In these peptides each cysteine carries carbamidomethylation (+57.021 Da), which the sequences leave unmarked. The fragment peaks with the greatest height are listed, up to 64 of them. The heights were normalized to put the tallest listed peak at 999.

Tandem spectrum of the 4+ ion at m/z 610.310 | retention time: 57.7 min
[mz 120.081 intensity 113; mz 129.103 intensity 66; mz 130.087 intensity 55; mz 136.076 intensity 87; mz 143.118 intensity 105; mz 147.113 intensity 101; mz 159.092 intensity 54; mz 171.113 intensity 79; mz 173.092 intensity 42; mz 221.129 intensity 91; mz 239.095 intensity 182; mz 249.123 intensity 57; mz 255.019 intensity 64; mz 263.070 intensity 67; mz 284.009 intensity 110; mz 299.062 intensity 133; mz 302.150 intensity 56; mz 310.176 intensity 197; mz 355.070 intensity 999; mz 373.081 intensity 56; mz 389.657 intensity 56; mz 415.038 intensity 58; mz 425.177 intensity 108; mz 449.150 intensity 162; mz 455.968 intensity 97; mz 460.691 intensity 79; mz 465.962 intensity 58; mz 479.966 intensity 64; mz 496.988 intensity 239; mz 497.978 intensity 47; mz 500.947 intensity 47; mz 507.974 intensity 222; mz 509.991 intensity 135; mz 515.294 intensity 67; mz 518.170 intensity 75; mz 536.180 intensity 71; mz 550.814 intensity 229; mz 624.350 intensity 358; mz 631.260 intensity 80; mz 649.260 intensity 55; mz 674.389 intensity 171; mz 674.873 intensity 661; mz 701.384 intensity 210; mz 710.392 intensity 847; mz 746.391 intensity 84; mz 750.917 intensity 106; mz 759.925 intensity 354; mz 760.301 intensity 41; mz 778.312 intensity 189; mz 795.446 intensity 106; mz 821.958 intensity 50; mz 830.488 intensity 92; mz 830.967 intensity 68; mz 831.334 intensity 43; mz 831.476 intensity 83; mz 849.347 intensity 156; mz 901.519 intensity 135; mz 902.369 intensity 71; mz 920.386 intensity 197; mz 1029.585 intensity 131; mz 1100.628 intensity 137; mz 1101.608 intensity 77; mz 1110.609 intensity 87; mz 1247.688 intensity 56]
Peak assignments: 147.113 y1 +K, 310.176 y2 +Y, 674.389 y6, 830.488 y7 +R, 901.519 y8 +A, 1029.585 y9 +Q, 515.294 y9++, 1100.628 y10 +A, 550.814 y10++, 1247.688 y11 +F, 624.350 y11++, 674.873 y12++ +T, 710.392 y13++ +A, 759.925 y14++ +V, 795.446 y15++ +A, 830.967 y16++ +A, 263.070 b2 +M[+15.9949]D, 449.150 b3 +W, 536.180 b4 +S, 649.260 b5 +I, 778.312 b6 +E, 849.347 b7 +A, 920.386 b8 +A, 129.103 y1-H2O, 130.087 y1-NH3, 701.384 y13-H2O++, 750.917 y14-H2O++, 821.958 y16-H2O++, 518.170 b4-H2O, 631.260 b5-H2O, 760.301 b6-H2O, 831.334 b7-H2O, 902.369 b8-H2O, 143.118 AV-CO internal, 171.113 AV internal, 173.092 AT internal, 221.129 TF-CO internal, 249.123 TF internal, 120.081 immonium F, 136.076 immonium Y, 159.092 immonium W, 831.476 y16++ M+1
Proposed sequence: M[+15.9949]DWSIEAAVATFAQARPPGIYK, probability 99%
Formula: C111H168N28O32S; Calculated monoisotopic mass: 2437.2100 Da; Backbone bonds with an ion: 17 of 21; Protein: mRNA-capping enzyme (RNGTT, O60942); Residues: 145-166; Species: Homo sapiens

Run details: Species of origin: Homo sapiens. Digestion protease: trypsin. Fragmentation used: HCD.